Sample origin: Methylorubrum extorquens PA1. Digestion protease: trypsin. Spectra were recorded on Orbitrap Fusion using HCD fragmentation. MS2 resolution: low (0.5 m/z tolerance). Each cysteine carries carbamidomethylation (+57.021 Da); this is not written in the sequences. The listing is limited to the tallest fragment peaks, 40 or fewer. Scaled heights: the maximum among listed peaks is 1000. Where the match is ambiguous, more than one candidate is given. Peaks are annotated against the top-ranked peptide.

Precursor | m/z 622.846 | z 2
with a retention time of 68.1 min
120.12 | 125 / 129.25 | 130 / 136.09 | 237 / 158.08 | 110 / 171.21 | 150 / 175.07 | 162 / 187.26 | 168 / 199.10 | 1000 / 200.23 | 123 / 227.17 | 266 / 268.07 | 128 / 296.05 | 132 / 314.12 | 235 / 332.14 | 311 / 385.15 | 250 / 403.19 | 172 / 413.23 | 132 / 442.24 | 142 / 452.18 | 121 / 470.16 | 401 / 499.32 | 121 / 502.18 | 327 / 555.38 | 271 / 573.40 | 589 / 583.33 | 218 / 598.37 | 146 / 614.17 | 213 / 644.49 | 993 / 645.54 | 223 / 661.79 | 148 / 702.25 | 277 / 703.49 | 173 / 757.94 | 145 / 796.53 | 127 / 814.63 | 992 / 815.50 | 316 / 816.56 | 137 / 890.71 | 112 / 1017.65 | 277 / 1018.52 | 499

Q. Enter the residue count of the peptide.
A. The peptide is 12 residues long.

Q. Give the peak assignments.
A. y1 at 175.07; y4 at 502.18; y5 at 573.40; y6 at 644.49; y8 at 814.63; b3 at 332.14; y1-17 at 158.08; y5-18 at 555.38; y8-18 at 796.53; b2-18 at 199.10; b3-18 at 314.12; b4-18 at 413.23; b5-18 at 470.16; b6-18 at 583.33; a4 at 403.19; precursor-18(2+) at 614.17; y6+i at 645.54; y8+i at 815.50

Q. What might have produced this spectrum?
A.
#1 ESDVGLAATILR [99%]

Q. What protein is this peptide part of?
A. Hydroxysqualene dehydroxylase HpnE (hpnE, A0AAX3WMP7), residues 178 to 189; the same sequence is also encoded elsewhere (other genes: 1).

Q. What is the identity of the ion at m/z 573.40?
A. m/z 573.40: y5, the last 5 residues (ATILR), charge 1+.